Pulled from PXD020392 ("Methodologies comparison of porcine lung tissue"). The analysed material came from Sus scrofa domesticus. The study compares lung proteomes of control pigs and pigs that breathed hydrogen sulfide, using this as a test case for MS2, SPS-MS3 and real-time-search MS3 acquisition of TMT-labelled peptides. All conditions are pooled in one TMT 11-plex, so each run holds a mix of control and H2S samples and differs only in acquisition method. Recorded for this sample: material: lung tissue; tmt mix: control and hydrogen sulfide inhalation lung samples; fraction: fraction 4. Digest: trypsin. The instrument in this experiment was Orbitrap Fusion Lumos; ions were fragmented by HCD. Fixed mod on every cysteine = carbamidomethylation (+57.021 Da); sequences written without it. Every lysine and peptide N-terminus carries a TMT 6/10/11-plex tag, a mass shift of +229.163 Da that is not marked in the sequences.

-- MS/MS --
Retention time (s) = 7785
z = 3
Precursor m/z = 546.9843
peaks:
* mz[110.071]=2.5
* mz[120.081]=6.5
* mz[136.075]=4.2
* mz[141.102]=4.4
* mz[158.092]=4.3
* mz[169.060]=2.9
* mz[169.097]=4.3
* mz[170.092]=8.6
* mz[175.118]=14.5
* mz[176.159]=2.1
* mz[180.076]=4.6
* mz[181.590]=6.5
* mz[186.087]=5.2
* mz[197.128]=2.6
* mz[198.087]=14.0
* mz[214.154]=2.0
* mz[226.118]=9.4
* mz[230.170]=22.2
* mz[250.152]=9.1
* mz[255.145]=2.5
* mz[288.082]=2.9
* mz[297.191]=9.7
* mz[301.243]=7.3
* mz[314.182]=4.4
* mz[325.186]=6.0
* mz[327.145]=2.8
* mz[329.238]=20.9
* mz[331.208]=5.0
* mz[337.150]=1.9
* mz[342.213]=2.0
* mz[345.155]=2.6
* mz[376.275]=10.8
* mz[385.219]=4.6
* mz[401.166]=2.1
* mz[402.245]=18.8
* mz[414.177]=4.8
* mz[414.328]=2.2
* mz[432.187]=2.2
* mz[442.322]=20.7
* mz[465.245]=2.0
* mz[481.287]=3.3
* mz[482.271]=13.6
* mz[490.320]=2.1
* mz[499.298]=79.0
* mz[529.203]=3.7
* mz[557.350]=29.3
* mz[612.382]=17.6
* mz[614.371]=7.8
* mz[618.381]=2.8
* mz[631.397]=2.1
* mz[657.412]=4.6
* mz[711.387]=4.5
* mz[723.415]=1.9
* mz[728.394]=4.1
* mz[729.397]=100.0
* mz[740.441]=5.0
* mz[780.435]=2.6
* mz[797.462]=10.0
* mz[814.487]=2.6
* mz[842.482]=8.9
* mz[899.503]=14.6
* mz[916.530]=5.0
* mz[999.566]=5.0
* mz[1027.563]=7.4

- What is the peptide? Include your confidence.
  VLN(deam)GDLGQLPAGVR
Assignment confidence: very high, 99%

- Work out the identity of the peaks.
  141.10 int(PA-CO), 158.09 y1-NH3, 169.10 int(PA), 175.12 y1, 186.09 int(GQ), 226.12 int(PAG), 230.17 tag ion, 250.15 y5++, 288.08 int(N(deam)GD), 301.24 a1, 314.18 y3-NH3, 325.19 int(PAGV), 329.24 b1, 331.21 y3, 385.22 y4-NH3, 401.17 int(LN(deam)GD), 402.25 y4, 414.33 a2, 442.32 b2, 482.27 y5-NH3, 499.30 y5, 557.35 b3, 612.38 y6, 614.37 b4, 711.39 b5-H2O, 723.42 y7-NH3, 729.40 b5, 740.44 y7, 780.44 y8-NH3, 797.46 y8, 814.49 a6, 842.48 b6, 899.50 b7, 999.57 a8, 1027.56 b8

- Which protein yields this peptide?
  Phosphoenolpyruvate carboxykinase [GTP], mitochondrial (PCK2, A0A8D0XWI0), residues 65 to 78.